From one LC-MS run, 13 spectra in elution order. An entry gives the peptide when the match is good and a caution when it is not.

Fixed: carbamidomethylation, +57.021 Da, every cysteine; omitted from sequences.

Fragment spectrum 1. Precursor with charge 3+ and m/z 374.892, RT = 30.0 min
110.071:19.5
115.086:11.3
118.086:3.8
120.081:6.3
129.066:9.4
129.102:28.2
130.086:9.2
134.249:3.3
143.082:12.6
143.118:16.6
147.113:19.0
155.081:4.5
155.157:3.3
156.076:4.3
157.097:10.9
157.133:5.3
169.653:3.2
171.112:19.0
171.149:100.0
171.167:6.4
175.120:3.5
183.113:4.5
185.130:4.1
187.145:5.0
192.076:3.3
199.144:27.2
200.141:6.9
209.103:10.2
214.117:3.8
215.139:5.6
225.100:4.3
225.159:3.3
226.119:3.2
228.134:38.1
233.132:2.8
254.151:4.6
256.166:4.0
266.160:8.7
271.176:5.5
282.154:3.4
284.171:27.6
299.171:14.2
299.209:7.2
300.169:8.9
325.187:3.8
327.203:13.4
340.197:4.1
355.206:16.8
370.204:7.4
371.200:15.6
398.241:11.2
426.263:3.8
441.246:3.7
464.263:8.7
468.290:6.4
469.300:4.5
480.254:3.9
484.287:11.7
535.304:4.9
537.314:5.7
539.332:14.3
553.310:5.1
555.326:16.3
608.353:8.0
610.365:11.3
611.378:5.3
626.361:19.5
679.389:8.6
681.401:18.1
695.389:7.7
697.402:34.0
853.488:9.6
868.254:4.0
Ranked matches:
1. VVAGVAAALAH[Oxidation]K, tentative, 50%
2. something unlisted, tentative, 50%
Assigned peaks: a2 at 171.149, int. VAG at 228.134, y7 at 697.402, y1-H2O at 129.102, b2 at 199.144, imm. H at 110.071, y6 at 626.361, y1 at 147.113, y5 at 555.326, y3 at 371.200, int. AGVA at 299.171, b4 at 327.203, y4 at 484.287, y9 at 853.488, y1-NH3 at 130.086, y2 at 300.169, a4 at 299.209, int. AAL at 256.166, b5 at 426.263, int. AAA at 214.117, y2-H2O at 282.154

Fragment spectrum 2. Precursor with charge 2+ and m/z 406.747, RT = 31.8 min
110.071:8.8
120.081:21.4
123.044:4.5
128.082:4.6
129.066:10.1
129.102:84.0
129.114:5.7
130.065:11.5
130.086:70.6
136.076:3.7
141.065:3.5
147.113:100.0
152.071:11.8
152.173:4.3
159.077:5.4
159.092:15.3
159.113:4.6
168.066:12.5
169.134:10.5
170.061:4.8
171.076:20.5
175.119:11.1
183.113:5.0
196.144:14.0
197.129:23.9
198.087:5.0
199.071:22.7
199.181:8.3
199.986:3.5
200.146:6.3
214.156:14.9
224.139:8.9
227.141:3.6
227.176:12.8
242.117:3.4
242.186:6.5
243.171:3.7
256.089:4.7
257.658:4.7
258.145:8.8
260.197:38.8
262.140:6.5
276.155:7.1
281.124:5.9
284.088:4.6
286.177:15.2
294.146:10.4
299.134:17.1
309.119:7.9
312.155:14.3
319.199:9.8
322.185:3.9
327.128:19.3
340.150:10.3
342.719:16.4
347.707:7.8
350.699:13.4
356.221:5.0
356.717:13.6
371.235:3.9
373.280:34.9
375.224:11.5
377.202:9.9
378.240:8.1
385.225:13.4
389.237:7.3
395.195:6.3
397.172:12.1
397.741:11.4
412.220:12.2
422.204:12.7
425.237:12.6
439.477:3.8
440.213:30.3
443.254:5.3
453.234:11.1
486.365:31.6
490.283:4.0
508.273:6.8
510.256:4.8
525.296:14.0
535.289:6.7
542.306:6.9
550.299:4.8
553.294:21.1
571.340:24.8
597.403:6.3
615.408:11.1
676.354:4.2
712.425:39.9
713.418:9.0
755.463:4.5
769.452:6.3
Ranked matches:
1. GAS[Dehydrated]EILLK, leaning, 70%
2. GAS[Dehydrated]EIILK, doubtful, 15%
3. GASE[Dehydrated]ILLK, doubtful, 5%
Assigned peaks, assuming the first: y1 at 147.113, y1-H2O at 129.102, y1-NH3 at 130.086, y2 at 260.197, y3 at 373.280, y4 at 486.365, b5 at 440.213, b6 at 553.294, b4 at 327.128, a4 at 299.134, y6²⁺ at 342.719, int. S[Dehydrated]EI at 312.155, b5-H2O at 422.204, int. S[Dehydrated]EIL at 425.237, a5 at 412.220, p-H2O²⁺ at 397.741, y5 at 615.408, int. S[Dehydrated]EI-H2O at 294.146, b2 at 129.066, y7²⁺ at 378.240, b4-H2O at 309.119, b6-H2O at 535.289, y2-H2O at 242.186, b3 at 198.087, int. EIL at 356.221, y7 at 755.463, y2-NH3 at 243.171

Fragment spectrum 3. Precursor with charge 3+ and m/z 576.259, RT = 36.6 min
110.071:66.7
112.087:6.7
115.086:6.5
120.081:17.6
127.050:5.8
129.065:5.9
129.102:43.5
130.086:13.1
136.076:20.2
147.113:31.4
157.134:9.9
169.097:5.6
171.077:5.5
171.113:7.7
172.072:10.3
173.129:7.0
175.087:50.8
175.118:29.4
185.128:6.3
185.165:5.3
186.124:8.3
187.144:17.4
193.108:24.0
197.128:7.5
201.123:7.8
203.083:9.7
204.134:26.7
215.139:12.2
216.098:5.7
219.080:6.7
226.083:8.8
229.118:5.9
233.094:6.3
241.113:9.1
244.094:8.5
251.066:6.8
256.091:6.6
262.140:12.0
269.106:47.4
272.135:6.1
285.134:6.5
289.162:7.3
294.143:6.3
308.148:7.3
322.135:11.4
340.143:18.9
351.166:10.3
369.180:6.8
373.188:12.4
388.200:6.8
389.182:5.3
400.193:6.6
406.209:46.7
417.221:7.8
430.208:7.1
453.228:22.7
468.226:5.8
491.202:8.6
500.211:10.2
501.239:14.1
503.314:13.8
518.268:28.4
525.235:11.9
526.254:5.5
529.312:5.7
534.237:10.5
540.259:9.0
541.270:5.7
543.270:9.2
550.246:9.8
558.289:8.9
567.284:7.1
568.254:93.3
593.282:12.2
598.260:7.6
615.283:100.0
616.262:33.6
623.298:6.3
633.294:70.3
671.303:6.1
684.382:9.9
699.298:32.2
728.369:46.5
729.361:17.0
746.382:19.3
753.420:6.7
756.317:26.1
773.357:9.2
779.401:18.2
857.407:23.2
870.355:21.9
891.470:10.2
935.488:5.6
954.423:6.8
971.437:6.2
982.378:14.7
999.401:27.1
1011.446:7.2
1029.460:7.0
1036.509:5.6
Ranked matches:
1. HMALDMGNEID[Dehydrated]TQNR, fairly confident, 85%
2. something unlisted, doubtful, 15%
Protein's organism: Homo sapiens
Assigned peaks: y5 at 615.283, b5 at 568.254, imm. H at 110.071, b2 at 269.106, y6 at 728.369, b6 at 699.298, y1 at 175.118, y4 at 518.268, b9 at 999.401, b7 at 756.317, y7 at 857.407, b4 at 453.228, b8 at 870.355, b3 at 340.143, b9-NH3 at 982.378, y4-NH3 at 501.239, b3-H2O at 322.135, int. GN at 172.072, int. AL-CO at 157.134, b5-H2O at 550.246, int. MA at 203.083, a2 at 241.113, a5 at 540.259, int. NE-H2O at 226.083, b9-H2O²⁺ at 491.202, int. NE at 244.094, y3 at 417.221, int. LD-CO at 201.123, y5-NH3 at 598.260, y5²⁺ at 308.148, y2 at 289.162, y9-NH3 at 1011.446, y8-NH3 at 954.423, imm. R-NH3 at 112.087, y3-NH3 at 400.193, int. AL at 185.128, y2-NH3 at 272.135, a6 at 671.303, int. LD at 229.118, int. NE-CO at 216.098

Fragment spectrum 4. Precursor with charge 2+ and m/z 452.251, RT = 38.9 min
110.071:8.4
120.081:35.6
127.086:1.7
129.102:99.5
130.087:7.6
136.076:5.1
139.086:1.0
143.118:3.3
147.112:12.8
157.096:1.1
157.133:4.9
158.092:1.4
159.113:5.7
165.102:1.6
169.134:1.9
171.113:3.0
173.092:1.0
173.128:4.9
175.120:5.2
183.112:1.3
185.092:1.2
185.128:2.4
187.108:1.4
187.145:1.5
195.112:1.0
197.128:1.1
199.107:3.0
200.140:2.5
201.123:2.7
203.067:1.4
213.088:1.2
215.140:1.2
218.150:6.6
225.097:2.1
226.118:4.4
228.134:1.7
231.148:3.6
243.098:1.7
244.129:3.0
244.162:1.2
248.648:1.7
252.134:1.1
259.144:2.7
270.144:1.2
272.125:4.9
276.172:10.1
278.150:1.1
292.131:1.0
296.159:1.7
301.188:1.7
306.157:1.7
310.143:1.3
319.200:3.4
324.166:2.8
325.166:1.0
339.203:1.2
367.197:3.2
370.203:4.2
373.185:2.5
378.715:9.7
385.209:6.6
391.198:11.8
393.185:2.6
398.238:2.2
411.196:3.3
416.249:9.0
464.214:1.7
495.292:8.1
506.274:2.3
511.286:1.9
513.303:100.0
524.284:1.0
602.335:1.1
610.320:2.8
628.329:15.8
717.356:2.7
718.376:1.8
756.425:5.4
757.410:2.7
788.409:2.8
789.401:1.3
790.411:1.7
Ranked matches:
1. FKDPPTAK, confident, 99%
Protein's organism: Homo sapiens
Assigned peaks: y5 at 513.303, y1-H2O at 129.102, imm. F at 120.081, y6 at 628.329, y1 at 147.112, b3 at 391.198, b2 at 276.172, y7²⁺ at 378.715, y4 at 416.249, y5-H2O at 495.292, y1-NH3 at 130.087, y2 at 218.150, y7 at 756.425, y7-NH3²⁺ at 370.203, y3 at 319.200, int. PPTA at 367.197, int. KD at 244.129, int. PT at 199.107, int. PT-CO at 171.113, y6-H2O at 610.320, b2-NH3 at 259.144, y2-NH3 at 201.123, b3-H2O at 373.185, y2-H2O at 200.140, y4-H2O at 398.238, int. PPT at 296.159, y3-H2O at 301.188, y6-NH3²⁺ at 306.157, int. PTA at 270.144, int. DP-CO at 185.092, int. DP at 213.088, int. PPT-H2O at 278.150, int. PTA-H2O at 252.134, int. TA at 173.092, int. PP at 195.112

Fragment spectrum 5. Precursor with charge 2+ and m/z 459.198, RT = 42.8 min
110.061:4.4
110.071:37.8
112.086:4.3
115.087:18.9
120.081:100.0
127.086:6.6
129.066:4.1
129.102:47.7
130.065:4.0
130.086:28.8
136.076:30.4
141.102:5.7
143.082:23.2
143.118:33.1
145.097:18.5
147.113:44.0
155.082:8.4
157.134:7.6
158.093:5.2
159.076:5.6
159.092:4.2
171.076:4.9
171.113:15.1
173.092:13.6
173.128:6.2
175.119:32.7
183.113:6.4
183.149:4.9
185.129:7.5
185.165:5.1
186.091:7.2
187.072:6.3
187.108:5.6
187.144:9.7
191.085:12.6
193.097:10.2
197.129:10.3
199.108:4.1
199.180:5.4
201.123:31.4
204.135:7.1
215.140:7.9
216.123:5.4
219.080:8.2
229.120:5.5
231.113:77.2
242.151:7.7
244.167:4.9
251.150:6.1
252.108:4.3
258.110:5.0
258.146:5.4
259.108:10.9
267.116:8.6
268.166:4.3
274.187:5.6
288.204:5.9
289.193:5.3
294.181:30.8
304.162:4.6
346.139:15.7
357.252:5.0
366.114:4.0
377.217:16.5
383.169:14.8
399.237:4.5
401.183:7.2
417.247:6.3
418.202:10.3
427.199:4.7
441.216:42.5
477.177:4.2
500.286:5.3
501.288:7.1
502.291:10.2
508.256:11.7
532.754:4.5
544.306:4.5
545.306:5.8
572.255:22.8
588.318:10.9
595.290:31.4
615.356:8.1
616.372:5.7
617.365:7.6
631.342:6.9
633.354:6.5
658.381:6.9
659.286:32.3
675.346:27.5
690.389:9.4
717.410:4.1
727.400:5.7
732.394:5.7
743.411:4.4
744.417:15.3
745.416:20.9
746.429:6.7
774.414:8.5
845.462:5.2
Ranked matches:
1. [Glu->pyro-Glu]-EFSMM[Oxidation]FK, leaning, 65%
2. something unlisted, doubtful, 35%
Assigned peaks: imm. F at 120.081, a2 at 231.113, y1-H2O at 129.102, y1 at 147.113, y3 at 441.216, y5 at 659.286, y5-CH4SO at 595.290, y2 at 294.181, y1-NH3 at 130.086, y4 at 572.255, y3-CH4SO at 377.217, b3 at 346.139, y4-CH4SO at 508.256, b2 at 259.108, p-CH4SO²⁺ at 427.199, b4 at 477.177, int. SMM[Oxidation] at 366.114

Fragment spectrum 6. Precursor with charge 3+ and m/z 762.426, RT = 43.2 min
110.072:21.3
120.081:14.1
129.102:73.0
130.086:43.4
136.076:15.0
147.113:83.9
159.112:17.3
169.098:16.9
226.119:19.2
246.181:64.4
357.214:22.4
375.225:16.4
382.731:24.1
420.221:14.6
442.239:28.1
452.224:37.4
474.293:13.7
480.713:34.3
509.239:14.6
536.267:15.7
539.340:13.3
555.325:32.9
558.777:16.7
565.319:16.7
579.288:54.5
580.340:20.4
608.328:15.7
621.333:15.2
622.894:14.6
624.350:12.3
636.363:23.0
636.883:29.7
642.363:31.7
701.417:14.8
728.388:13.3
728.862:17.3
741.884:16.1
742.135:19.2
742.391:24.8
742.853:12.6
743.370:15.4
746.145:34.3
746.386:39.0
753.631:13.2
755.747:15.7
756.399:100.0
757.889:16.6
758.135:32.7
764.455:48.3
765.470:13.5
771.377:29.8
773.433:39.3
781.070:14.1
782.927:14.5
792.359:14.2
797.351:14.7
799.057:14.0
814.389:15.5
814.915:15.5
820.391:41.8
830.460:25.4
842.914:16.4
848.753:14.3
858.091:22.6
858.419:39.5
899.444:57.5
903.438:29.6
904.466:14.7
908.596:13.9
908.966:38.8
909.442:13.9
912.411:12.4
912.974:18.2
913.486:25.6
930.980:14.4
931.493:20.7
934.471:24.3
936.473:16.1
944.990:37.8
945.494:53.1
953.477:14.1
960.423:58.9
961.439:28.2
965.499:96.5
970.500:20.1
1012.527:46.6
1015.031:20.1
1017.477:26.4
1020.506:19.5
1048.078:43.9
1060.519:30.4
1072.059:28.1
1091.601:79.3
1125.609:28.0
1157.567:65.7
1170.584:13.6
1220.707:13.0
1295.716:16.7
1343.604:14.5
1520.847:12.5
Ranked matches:
1. RSALHAKPQGLILQYGTAGFR selected as M+1, fairly confident, 90%
Protein's organism: Mus musculus
Assigned peaks: y8 at 899.444, b7 at 764.455, y9 at 1012.527, y7 at 771.377, b12²⁺ at 636.883, y10 at 1125.609, b7²⁺ at 382.731, b6 at 636.363, imm. H at 110.072, b11²⁺ at 580.340, y12 at 1295.716, b5 at 565.319, imm. Y at 136.076, imm. F at 120.081

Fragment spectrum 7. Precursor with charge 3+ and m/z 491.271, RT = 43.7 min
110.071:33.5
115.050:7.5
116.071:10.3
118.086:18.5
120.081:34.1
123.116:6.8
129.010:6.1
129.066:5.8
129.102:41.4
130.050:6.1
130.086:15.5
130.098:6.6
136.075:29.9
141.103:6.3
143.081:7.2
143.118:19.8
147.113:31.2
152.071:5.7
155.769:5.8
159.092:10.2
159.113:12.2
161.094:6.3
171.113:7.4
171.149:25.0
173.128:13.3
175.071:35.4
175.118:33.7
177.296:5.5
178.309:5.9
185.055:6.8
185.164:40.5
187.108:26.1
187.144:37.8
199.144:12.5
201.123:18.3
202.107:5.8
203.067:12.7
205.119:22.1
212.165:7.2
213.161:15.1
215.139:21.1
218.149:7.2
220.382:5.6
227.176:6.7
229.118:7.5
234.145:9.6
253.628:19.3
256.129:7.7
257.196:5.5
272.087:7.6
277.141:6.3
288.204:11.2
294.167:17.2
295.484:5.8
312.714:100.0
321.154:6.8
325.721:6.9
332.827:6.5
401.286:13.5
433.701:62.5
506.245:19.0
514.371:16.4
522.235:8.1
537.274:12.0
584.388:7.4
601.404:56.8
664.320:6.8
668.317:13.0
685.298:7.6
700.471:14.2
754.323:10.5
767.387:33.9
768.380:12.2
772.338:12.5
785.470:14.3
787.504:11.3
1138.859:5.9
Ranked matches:
1. RHP[Oxidation]DYSVSLLLR, tentative, 40%
2. something unlisted, tentative, 60%
Assigned peaks: y5 at 601.404, y1 at 175.118, imm. H at 110.071, imm. Y at 136.075, b2 at 294.167, y4 at 514.371, y6 at 700.471, y3 at 401.286, b6 at 772.338, y7 at 787.504, y2 at 288.204, b6-H2O at 754.323, b4 at 522.235, b5 at 685.298, b2-NH3 at 277.141

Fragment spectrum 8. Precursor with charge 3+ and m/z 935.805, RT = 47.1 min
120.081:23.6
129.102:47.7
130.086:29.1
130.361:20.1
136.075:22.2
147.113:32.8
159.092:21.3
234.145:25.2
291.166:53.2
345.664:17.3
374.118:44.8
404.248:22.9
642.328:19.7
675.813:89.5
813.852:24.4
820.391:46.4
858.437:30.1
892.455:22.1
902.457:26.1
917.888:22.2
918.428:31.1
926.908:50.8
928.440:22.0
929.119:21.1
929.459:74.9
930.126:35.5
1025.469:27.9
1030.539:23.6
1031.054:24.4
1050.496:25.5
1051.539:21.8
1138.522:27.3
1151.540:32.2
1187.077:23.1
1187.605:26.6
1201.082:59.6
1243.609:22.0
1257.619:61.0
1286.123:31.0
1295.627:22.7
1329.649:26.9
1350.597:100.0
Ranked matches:
1. SQGEEVDFARAERQHELYVGVLGSK selected as M+1, leaning, 75%
2. something unlisted, doubtful, 25%
Assigned peaks: p-H2O³⁺ at 929.459, b22²⁺ at 1257.619, b21²⁺ at 1201.082, y3 at 291.166, b16-NH3²⁺ at 926.908, y1-H2O at 129.102, y1 at 147.113, b20²⁺ at 1151.540, b23²⁺ at 1286.123, y1-NH3 at 130.086, b24²⁺ at 1329.649, y2 at 234.145, y18²⁺ at 1030.539, imm. F at 120.081, y4 at 404.248, imm. Y at 136.075

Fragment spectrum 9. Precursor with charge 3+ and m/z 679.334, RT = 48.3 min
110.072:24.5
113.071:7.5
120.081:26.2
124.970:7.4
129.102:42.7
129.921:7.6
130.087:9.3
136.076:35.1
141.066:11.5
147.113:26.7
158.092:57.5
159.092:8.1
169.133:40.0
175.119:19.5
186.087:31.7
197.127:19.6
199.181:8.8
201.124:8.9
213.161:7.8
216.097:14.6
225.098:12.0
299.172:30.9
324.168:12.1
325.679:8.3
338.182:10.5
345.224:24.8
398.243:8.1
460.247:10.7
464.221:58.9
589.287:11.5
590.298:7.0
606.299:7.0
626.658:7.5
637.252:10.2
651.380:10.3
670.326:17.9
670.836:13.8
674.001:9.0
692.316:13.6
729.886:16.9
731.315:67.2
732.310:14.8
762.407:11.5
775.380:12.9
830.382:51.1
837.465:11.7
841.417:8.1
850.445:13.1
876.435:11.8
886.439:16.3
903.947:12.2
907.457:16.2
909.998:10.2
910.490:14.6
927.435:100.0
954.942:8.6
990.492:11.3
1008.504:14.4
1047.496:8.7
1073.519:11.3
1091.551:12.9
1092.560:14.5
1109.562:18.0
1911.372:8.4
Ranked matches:
1. NALVSHLDGTTPVCE[Dehydrated]DIGR, leaning, 80%
2. NALVSHLDGTTPVCED[Dehydrated]IGR, doubtful, 5%
These differ only in where the modification sits.
Assigned peaks, assuming the first: y8 at 927.435, y6 at 731.315, y8²⁺ at 464.221, a2 at 158.092, y7 at 830.382, int. PV-CO at 169.133, b2 at 186.087, b3 at 299.172, y3 at 345.224, imm. H at 110.072, int. PV at 197.127, y1 at 175.119, b11 at 1109.562, b9 at 907.457, b11-H2O iso1 at 1092.560, b10 at 1008.504, b8 at 850.445, b11-H2O at 1091.551, int. VSH at 324.168, int. SH at 225.098, b10-H2O at 990.492, y4 at 460.247, int. SHL at 338.182, b4 at 398.243, int. LV at 213.161

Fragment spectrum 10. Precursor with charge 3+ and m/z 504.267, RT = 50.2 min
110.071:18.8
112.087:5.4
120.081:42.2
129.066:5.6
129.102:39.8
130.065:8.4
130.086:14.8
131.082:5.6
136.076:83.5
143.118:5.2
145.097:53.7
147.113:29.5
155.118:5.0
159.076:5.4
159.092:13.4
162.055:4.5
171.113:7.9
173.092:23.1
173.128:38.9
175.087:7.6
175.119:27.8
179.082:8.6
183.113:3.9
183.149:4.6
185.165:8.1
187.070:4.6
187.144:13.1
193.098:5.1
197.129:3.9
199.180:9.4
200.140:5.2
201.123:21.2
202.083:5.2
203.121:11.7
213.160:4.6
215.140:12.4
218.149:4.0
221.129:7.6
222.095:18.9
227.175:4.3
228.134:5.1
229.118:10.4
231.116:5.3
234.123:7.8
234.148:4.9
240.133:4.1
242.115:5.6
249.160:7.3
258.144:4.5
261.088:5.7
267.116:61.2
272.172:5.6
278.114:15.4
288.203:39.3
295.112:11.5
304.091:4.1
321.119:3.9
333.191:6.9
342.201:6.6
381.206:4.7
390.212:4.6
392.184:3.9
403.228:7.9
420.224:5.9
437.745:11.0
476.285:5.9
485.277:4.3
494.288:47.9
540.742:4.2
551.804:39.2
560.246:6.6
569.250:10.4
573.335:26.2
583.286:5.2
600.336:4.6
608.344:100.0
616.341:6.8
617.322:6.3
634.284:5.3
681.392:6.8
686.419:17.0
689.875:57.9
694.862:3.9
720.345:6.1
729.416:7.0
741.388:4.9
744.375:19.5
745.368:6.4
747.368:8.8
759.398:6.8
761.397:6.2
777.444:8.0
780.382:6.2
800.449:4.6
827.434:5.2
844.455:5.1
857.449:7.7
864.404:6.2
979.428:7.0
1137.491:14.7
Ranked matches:
1. MYLDLLSQSQRR selected as M+1, confident, 99%
Assigned peaks: y10²⁺ at 608.344, imm. Y at 136.076, a2 at 267.116, y11²⁺ at 689.875, y8²⁺ at 494.288, y9²⁺ at 551.804, y1 at 175.119, y6-NH3 at 744.375, b2 at 295.112, y7²⁺ at 437.745, y7-NH3 at 857.449, int. LDL at 342.201, y6 at 761.397, imm. R-NH3 at 112.087, y6²⁺ at 381.206, y8-H2O²⁺ at 485.277, int. YLD at 392.184

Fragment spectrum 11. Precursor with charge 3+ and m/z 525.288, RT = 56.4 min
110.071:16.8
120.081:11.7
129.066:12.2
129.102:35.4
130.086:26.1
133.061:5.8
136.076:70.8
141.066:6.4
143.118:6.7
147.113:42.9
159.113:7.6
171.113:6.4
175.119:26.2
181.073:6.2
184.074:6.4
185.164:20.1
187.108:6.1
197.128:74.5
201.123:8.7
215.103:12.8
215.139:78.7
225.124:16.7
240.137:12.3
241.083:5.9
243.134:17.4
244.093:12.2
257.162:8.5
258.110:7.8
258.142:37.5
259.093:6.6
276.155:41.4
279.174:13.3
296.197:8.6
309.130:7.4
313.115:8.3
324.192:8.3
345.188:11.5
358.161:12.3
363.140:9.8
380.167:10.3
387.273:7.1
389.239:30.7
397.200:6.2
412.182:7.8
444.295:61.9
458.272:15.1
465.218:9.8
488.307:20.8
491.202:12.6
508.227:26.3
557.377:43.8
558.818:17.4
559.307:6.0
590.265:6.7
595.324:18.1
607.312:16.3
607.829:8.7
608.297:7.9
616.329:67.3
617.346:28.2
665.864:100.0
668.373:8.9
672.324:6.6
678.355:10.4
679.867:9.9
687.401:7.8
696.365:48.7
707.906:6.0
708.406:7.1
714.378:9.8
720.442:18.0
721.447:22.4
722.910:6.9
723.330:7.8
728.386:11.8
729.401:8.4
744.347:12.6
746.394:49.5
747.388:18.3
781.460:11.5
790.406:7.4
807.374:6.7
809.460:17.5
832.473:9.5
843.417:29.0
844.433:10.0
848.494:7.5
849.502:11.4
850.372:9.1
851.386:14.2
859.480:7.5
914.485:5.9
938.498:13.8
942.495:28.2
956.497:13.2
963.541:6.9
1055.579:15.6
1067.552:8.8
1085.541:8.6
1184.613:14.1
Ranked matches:
1. ELVDRTIEEVIEK selected as M+1, confident, 99%
Protein's organism: Mus musculus
Assigned peaks: y11²⁺ at 665.864, a2 at 215.139, y10²⁺ at 616.329, y6 at 746.394, b6-H2O at 696.365, y1 at 147.113, y2 at 276.155, y2-H2O at 258.142, y1-H2O at 129.102, y3 at 389.239, y5 at 617.346, y1-NH3 at 130.086, y4 at 488.307, b5-H2O at 595.324, b2 at 243.134, y9²⁺ at 558.818, b2-H2O at 225.124, b10 at 1184.613, b8-H2O at 938.498, b8 at 956.497, int. VD at 215.103, int. EEV at 358.161, y6-H2O at 728.386, b6 at 714.378, b9 at 1085.541, b3-H2O at 324.192, y7 at 859.480, int. EE at 259.093, int. VD-CO at 187.108, int. EE-H2O at 241.083

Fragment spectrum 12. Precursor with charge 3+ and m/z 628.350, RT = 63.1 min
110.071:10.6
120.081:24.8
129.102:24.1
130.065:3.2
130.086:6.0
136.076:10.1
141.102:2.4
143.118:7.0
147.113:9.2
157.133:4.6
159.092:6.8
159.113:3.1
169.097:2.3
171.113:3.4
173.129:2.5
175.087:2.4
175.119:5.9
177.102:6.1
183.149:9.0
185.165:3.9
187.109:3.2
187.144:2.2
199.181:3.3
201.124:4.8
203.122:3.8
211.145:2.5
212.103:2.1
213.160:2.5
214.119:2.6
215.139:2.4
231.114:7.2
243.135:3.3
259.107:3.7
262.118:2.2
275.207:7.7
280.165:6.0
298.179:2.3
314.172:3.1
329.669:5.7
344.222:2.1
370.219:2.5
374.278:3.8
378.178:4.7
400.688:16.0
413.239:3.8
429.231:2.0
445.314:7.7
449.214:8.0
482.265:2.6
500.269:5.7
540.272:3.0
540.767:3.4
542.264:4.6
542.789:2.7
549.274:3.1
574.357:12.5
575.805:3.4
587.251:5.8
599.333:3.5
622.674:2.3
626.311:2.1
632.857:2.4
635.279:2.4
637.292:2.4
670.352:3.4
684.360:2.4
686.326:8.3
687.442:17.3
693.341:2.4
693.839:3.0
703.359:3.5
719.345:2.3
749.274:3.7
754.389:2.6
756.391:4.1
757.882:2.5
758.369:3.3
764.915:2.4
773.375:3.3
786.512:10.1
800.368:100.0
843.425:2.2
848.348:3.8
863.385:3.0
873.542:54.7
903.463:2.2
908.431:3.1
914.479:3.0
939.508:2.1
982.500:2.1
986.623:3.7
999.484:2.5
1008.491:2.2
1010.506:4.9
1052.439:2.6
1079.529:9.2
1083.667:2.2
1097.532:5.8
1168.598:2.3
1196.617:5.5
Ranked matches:
1. [Glu->pyro-Glu]-EFGDRVNPLSVLEAVKK, leaning, 70%
2. something unlisted, doubtful, 30%
Assigned peaks: b7 at 800.368, y8 at 873.542, imm. F at 120.081, y1-H2O at 129.102, y6 at 687.442, b7²⁺ at 400.688, y5 at 574.357, y7 at 786.512, b10-H2O at 1079.529, y1 at 147.113, int. PL-CO at 183.149, b6 at 686.326, b8²⁺ at 449.214, y2 at 275.207, y4 at 445.314, a2 at 231.114, int. AV-CO at 143.118, y1-NH3 at 130.086, b10 at 1097.532, b5 at 587.251, b11 at 1196.617, b9 at 1010.506, int. LS at 201.124, int. VL-CO at 185.165, int. VLEA at 413.239, y3 at 374.278, y9 at 986.623, b2 at 259.107, b10-NH3²⁺ at 540.767, int. AV at 171.113, int. LE at 243.135, int. SV at 187.109, int. SV-CO at 159.113, b10²⁺ at 549.274, int. LEA at 314.172, b10-H2O²⁺ at 540.272, int. VN at 214.119, int. VL at 213.160, int. PL at 211.145, int. LS-CO at 173.129, int. RVN at 370.219, int. LE-CO at 215.139, p-NH3³⁺ at 622.674, int. SV-H2O at 169.097, y10 at 1083.667, y6²⁺ at 344.222, int. NP at 212.103, int. SVLE at 429.231

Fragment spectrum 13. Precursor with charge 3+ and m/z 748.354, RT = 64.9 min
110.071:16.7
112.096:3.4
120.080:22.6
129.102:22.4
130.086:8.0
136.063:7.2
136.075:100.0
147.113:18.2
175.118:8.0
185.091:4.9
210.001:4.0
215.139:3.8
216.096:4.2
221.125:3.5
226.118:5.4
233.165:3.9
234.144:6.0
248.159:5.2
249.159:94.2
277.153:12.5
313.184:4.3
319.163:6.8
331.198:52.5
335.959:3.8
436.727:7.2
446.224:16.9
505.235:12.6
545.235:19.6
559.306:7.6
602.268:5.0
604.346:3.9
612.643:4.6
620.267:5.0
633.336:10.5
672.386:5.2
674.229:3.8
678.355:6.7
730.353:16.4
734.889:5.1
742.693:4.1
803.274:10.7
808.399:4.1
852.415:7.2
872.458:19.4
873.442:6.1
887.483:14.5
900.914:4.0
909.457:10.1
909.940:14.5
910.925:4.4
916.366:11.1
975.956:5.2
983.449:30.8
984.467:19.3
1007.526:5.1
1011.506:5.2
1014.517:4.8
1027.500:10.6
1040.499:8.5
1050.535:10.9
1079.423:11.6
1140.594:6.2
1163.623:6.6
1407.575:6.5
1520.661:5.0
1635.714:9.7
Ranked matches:
1. YIFDNCHELYSQLIDPSK selected as M+1, confident, 99%
Protein's organism: Mus musculus
Assigned peaks: imm. Y at 136.075, a2 at 249.159, y3 at 331.198, y16²⁺ at 983.449, imm. F at 120.080, y1-H2O at 129.102, y1 at 147.113, y4 at 446.224, imm. H at 110.071, y8 at 887.483, b2 at 277.153, b8 at 1079.423, y9 at 1050.535, y1-NH3 at 130.086, y5 at 559.306, y14²⁺ at 852.415, y10 at 1163.623, y2 at 234.144, y6 at 672.386, int. PS at 185.091, y3-H2O at 313.184, int. SQ at 216.096, y15-H2O²⁺ at 900.914

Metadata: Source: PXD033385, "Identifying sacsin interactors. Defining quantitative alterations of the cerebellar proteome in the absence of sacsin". Species in the dataset: Homo sapiens and Mus musculus. Experimental condition: strain: C57BL/6; material: cerebellum; genotype: Sacs knockout; extract: whole tissue lysate (8 M urea); method: Orbitrap Exploris 480. Protease: trypsin. Fragmentation = HCD.